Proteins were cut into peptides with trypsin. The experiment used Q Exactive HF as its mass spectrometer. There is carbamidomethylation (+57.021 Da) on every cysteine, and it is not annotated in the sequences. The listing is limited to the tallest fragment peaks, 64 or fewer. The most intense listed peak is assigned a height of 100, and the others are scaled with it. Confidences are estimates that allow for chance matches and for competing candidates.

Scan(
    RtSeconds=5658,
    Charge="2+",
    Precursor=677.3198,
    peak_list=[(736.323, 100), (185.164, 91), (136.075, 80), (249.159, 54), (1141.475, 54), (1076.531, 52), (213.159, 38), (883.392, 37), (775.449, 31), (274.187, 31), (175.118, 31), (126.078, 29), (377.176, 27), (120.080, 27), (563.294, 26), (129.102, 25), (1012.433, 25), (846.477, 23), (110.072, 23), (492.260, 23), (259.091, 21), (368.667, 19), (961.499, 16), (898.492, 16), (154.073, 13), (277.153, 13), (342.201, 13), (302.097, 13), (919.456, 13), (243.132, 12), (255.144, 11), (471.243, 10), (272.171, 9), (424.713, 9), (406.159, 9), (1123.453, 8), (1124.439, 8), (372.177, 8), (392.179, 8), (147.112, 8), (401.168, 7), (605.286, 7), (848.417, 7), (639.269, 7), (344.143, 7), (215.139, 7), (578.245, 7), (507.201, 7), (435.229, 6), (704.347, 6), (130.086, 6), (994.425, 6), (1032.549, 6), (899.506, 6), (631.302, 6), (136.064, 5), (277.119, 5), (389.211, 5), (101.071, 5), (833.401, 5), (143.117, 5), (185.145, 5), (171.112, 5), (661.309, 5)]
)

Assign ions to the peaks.
175.118 is y1 +R | 377.176 is y3 +SD | 639.269 is y5 +FD | 736.323 is y6 +P | 368.667 is y6^2 | 883.392 is y7 +F | 1012.433 is y8 +E | 1141.475 is y9 +E | 213.159 is b2 +VI | 342.201 is b3 +E | 471.243 is b4 +E | 994.425 is y8-H2O | 1124.439 is y9-NH3 | 185.164 is a2 | 215.139 is internal IE-CO | 243.132 is internal IE | 259.091 is internal EE | 277.119 is internal EF | 372.177 is internal IEE | 406.159 is internal EEF | 120.080 is imm. F

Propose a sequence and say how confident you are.
VIEEFPFDSDR (99%)

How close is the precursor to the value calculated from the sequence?
Expected m/z 677.3197; deviation +0.1 ppm.

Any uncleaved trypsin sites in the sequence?
It has none.